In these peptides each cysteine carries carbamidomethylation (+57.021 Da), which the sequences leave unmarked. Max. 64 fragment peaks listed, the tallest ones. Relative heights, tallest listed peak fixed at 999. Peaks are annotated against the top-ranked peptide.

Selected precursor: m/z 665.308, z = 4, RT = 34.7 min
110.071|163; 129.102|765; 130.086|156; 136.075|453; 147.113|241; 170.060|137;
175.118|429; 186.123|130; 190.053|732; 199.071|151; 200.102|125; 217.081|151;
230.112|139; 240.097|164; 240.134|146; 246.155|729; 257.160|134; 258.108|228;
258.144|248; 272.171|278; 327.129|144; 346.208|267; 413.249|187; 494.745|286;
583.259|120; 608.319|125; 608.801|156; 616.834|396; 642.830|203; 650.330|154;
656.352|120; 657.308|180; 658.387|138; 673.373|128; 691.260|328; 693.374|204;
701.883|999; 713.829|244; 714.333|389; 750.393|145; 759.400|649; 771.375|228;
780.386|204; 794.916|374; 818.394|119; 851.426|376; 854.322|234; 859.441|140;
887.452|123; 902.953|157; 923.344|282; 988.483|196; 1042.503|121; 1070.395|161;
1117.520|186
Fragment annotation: 129.102: y(1)-H2O, 130.086: y(1)-NH3, 136.075: imm(Y), 147.113: y(1), 190.053: b(1), 199.071: internal-SE-H2O, 200.102: internal-AQ, 217.081: internal-SE, 257.160: y(2)-H2O, 258.144: y(2)-NH3, 346.208: y(3), 608.319: y(11)-NH3²⁺, 616.834: y(11)²⁺, 658.387: y(6), 673.373: y(12)²⁺, 691.260: b(5), 693.374: y(13)-NH3²⁺, 701.883: y(13)²⁺, 750.393: y(14)-H2O²⁺, 759.400: y(14)²⁺, 794.916: y(15)²⁺, 854.322: b(6), 859.441: y(16)²⁺, 902.953: y(17)²⁺, 923.344: b(7)-H2O, 1070.395: b(8)
Candidate peptides: {"[Acetyl]-M[Oxidation]EEKDYSEADGLSERTTPSKAQK": 0.99}
PTMs: acetylation on the N-terminus and oxidation on M1; Elemental formula: C109H176N30O45S; Calculated mass: 2657.2127 Da; Protein: Band 4.1-like protein 1 (EPB41L1, Q9H4G0); Position in protein: 63-85; Observed mass: 2657.203 Da; Stretches of unproven order: E2-D5, S13-T17, P18-K20, A21-Q22

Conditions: The sample under study is from Homo sapiens. Tandem mass spectra were obtained by HCD.